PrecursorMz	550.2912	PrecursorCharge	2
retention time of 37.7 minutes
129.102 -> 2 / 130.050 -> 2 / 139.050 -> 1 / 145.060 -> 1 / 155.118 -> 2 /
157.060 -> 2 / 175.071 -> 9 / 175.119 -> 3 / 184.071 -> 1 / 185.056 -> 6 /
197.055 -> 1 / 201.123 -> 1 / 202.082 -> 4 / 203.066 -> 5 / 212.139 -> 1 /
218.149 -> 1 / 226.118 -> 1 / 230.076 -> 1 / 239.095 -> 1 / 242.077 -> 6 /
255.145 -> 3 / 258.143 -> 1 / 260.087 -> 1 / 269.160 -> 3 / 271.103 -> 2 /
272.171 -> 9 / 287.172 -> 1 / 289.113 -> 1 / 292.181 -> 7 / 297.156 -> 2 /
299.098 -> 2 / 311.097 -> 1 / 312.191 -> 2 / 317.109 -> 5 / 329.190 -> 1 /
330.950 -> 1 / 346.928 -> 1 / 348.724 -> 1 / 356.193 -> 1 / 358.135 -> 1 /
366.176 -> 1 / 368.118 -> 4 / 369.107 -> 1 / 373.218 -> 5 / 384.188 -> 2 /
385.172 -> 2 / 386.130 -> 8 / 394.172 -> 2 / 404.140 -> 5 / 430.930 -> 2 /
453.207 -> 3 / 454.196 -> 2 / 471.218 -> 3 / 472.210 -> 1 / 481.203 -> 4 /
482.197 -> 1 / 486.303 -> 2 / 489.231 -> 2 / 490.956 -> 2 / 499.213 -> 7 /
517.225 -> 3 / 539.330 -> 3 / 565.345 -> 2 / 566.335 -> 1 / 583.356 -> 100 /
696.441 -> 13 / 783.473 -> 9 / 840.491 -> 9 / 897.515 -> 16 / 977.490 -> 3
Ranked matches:
  DSGGSLPLTPR (confidence 99%)
Modified residues: none | Precursor error: +0.8 ppm | Backbone bonds with an ion: 9 of 10 | Protein's organism: Homo sapiens | Measured neutral mass: 1098.568 Da | Residues the ladder does not order: D1-S2
Labelled peaks: 145.06 (int(SG)) | 175.07 (a(2)) | 175.12 (y(1)) | 184.07 (int(SGG-18)) | 185.06 (b(2)-18) | 201.12 (int(SL)) | 202.08 (int(SGG)) | 203.07 (b(2)) | 242.08 (b(3)-18) | 255.15 (y(2)-17) | 258.14 (int(GSL)) | 260.09 (b(3)) | 272.17 (y(2)) | 289.11 (a(4)) | 292.18 (y(5)^2) | 299.10 (b(4)-18) | 312.19 (int(PLT)) | 317.11 (b(4)) | 348.72 (y(6)^2) | 356.19 (y(3)-17) | 373.22 (y(3)) | 386.13 (b(5)-18) | 404.14 (b(5)) | 486.30 (y(4)) | 489.23 (a(6)) | 499.21 (b(6)-18) | 517.23 (b(6)) | 565.35 (y(5)-18) | 583.36 (y(5)) | 696.44 (y(6)) | 783.47 (y(7)) | 840.49 (y(8)) | 897.52 (y(9))

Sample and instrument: Source species: Homo sapiens. The spectra were recorded with HCD fragmentation.